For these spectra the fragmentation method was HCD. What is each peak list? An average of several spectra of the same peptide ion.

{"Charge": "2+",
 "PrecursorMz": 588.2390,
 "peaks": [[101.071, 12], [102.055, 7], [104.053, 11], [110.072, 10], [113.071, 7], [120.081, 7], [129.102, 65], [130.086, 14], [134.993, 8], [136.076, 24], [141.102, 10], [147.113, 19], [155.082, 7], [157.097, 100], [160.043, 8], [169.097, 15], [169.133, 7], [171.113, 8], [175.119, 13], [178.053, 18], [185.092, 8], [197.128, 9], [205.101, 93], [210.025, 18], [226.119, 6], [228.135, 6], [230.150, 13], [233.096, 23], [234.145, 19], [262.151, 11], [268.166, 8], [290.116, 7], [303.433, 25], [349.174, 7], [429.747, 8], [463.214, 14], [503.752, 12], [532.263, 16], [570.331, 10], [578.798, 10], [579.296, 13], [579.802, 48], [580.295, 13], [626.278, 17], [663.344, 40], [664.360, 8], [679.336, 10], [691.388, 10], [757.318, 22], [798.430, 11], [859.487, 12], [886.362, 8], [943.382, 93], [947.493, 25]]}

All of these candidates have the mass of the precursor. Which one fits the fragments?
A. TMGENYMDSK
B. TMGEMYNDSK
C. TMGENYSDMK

The answer is TMGEMYNDSK, option B. Matched b and y ions by option: 8 for A, 10 for B and 6 for C.

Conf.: confident
Marked peaks: y1 +K 147.113; y2 +S 234.145; y3 +D 349.174; y4 +N 463.214; y5 +Y 626.278; y6 +M 757.318; y7 +E 886.362; y8 +G 943.382; b2 +TM 233.096; b3 +G 290.116; y1-H2O 129.102; y1-NH3 130.086; a2 205.101; immonium E 102.055; immonium M 104.053; immonium Y 136.076